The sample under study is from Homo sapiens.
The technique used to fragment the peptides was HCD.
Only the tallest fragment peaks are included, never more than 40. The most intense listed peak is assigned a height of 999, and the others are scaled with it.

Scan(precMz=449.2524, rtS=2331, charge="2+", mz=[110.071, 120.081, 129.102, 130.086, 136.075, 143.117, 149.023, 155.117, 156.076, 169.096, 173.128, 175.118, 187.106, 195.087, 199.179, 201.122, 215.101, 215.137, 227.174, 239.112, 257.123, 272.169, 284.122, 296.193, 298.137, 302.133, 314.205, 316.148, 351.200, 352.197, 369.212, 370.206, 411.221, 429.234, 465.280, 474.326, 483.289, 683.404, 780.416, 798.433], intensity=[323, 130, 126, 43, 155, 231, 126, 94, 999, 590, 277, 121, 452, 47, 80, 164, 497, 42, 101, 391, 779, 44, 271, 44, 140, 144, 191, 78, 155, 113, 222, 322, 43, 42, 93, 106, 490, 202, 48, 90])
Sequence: VDSILLTH 0.99
Modified residues: none
Elemental formula: C40H68N10O13
Theoretical neutral mass: 896.4967 Da
Precursor error: -7.2 ppm
Explained intensity: 74%
Cleavages seen: 7 of 7
Protein match: Microtubule-associated protein 1B (MAP1B, P46821)
Stretches of unproven order: none
Fragment annotation:
m/z 156.08: y1 +H
m/z 257.12: y2 +T
m/z 370.21: y3 +L
m/z 483.29: y4 +L
m/z 683.40: y6 +SI
m/z 798.43: y7 +D
m/z 215.10: b2 +VD
m/z 302.13: b3 +S
m/z 239.11: y2-H2O
m/z 352.20: y3-H2O
m/z 465.28: y4-H2O
m/z 780.42: y7-H2O
m/z 284.12: b3-H2O
m/z 187.11: a2
m/z 173.13: internal-SI-CO
m/z 199.18: internal-IL-CO
m/z 201.12: internal-SI
m/z 215.14: internal-LT
m/z 227.17: internal-IL
m/z 296.19: internal-SIL-H2O
m/z 298.14: internal-DSI-H2O
m/z 314.21: internal-SIL
m/z 316.15: internal-DSI
m/z 429.23: internal-DSIL
m/z 110.07: Imm-H